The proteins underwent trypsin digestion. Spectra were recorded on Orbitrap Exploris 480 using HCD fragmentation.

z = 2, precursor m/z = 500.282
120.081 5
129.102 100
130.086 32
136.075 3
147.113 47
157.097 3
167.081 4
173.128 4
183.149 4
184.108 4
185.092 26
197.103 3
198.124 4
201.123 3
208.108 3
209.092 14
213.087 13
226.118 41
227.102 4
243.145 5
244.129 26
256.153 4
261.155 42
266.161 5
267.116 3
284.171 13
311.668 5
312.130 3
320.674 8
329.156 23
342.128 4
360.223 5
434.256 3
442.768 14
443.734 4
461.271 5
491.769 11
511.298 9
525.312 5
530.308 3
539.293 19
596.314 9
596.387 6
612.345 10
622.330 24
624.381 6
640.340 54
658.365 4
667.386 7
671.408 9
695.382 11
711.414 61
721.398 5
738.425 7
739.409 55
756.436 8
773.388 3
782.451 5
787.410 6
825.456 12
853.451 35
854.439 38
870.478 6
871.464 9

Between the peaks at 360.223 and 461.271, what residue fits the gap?
Spacing 101.048 -> threonine (T), residue mass 101.048.

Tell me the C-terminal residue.
Lysine [K].

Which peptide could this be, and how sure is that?
DGRPITVNK - secure

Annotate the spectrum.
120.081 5 unassigned
129.102 100 y1-H2O
130.086 32 y1-NH3
136.075 3 unassigned
147.113 47 y1
157.097 3 unassigned
167.081 4 unassigned
173.128 4 int. TV-CO
183.149 4 unassigned
184.108 4 unassigned
185.092 26 unassigned
197.103 3 unassigned
198.124 4 unassigned
201.123 3 int. TV
208.108 3 unassigned
209.092 14 unassigned
213.087 13 unassigned
226.118 41 unassigned
227.102 4 unassigned
243.145 5 y2-H2O
244.129 26 y2-NH3
256.153 4 unassigned
261.155 42 y2
266.161 5 unassigned
267.116 3 unassigned
284.171 13 unassigned
311.668 5 b6-H2O++
312.130 3 b3-NH3
320.674 8 b6++
329.156 23 b3
342.128 4 unassigned
360.223 5 y3
434.256 3 y8-NH3++
442.768 14 y8++
443.734 4 unassigned
461.271 5 y4
491.769 11 parent-NH3++
511.298 9 a5
525.312 5 unassigned
530.308 3 unassigned
539.293 19 b5
596.314 9 unassigned
596.387 6 unassigned
612.345 10 a6
622.330 24 b6-H2O
624.381 6 unassigned
640.340 54 b6
658.365 4 unassigned
667.386 7 unassigned
671.408 9 y6
695.382 11 unassigned
711.414 61 a7
721.398 5 b7-H2O
738.425 7 unassigned
739.409 55 b7
756.436 8 unassigned
773.388 3 unassigned
782.451 5 unassigned
787.410 6 unassigned
825.456 12 a8
853.451 35 b8
854.439 38 unassigned
870.478 6 unassigned
871.464 9 unassigned

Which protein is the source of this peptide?
Uncharacterized protein (AXG93_1175s1590, A0A176VMH6), residues 118 to 126; it is shared, with other genes numbering 1.

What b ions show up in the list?
b3, b5, b6, b7 and b8.

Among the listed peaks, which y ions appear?
y1, y2, y3, y4, y6 and y8.